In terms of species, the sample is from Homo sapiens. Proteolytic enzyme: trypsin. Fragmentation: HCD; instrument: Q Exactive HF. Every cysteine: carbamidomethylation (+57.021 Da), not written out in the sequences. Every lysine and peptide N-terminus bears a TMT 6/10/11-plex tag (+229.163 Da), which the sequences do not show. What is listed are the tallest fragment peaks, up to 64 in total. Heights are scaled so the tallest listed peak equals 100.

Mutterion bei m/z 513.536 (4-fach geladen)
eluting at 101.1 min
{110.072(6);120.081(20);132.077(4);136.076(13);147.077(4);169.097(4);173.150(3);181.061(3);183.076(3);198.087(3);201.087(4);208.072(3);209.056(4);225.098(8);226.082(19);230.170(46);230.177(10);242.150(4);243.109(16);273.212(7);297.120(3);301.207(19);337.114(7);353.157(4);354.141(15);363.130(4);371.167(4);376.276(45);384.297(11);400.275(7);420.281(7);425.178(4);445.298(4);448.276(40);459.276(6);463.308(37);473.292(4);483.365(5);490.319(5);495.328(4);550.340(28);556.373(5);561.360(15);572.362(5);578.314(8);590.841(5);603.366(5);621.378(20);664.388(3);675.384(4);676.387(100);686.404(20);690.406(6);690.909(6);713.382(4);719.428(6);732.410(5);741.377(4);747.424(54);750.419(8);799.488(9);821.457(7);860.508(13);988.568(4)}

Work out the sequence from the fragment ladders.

Precursor neutral mass is 2050.115 Da (m/z 513.536, charge state 4+).

y ladder (C-terminus first), start = water + proton (19.018):
y1 376.276: +357.258 = K(+229.16)
y2 463.308: +87.032 = S
y3 550.340: +87.032 = S
y4 621.378: +71.038 = A
y5 750.419: +129.041 = E
y6 821.457: +71.038 = A
MH+ minus the last y ion: 1229.67 = a gap (residues unknown)

With a proton (1.007) as the starting point, the b ladder from the N-terminus reads:
b1 301.207: +300.200 = A with the terminal +229.16
b2 448.276: +147.069 = F
b3 561.360: +113.084 = L/I
b4 676.387: +115.027 = D
b5 747.424: +71.037 = A
b6 860.508: +113.084 = L/I
b7 988.568: +128.060 = Q

b 988.568 plus y 821.457 differs from the neutral mass plus two protons by 242.10 = a gap that fits N + Q (order open)

Combined: AFLDALQ[gap 242.10]AEASSK. These steps give only the mass of each gap. L stands for leucine or isoleucine, which have the same mass.

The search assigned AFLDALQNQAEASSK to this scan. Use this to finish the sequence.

242.10 Da is NQ, whose residues add up to 242.102.
Peptide mass: 2050.110 Da (calculated).

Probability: 99%
Assignments: imm(F) at 120.081 | internal AE-H2O at 183.076 | internal AE at 201.087 | whole tag at 230.170 | internal LQ at 242.150 | internal QN at 243.109 | a1 at 273.212 | b1 at 301.207 | internal QNQ at 371.167 | y1 at 376.276 | a2 at 420.281 | y2-H2O at 445.298 | b2 at 448.276 | y2 at 463.308 | y3 at 550.340 | b3 at 561.360 | y4-H2O at 603.366 | y4 at 621.378 | b4 at 676.387 | a5 at 719.428 | y5-H2O at 732.410 | b5 at 747.424 | y5 at 750.419 | y6 at 821.457 | b6 at 860.508 | b7 at 988.568